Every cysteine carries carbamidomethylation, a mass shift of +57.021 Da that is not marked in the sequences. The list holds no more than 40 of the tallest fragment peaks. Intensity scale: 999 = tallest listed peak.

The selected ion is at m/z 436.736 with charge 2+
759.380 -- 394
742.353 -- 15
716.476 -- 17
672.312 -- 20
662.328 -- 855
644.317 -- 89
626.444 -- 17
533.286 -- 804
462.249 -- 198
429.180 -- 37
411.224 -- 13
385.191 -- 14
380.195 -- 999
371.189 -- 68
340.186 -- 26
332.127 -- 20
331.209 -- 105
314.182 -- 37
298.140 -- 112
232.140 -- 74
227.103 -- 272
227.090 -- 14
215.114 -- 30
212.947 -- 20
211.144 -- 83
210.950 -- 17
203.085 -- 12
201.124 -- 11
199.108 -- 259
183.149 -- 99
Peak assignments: 183.149 is a2, 199.108 is int PE-CO, 203.085 is int AM, 211.144 is b2, 215.114 is y2-NH3, 227.103 is int PE, 232.140 is y2, 298.140 is int PEA, 314.182 is y3-NH3, 331.209 is y3, 332.127 is int EAM, 340.186 is b3, 371.189 is y7-H2O 2+, 380.195 is y7 2+, 411.224 is b4, 429.180 is int PEAM, 462.249 is y4, 533.286 is y5, 644.317 is y6-H2O, 662.328 is y6, 742.353 is y7-NH3, 759.380 is y7
ID: LPEAMVGR (almost certain, 99%)
Modifications: none
Theoretical neutral mass: 871.4586 Da
Explained intensity: 97%
Backbone bonds with an ion: 6 of 7
Protein's organism: Chaetomium thermophilum
Precursor neutral mass: 871.457 Da
Specificity: one end was not made by the enzyme
Stretches of unproven order: G7-R8

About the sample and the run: The sample material stems from Thermochaetoides thermophila. Peptides were produced with trypsin as the protease. Note that the data were acquired on Orbitrap Fusion Lumos with HCD fragmentation.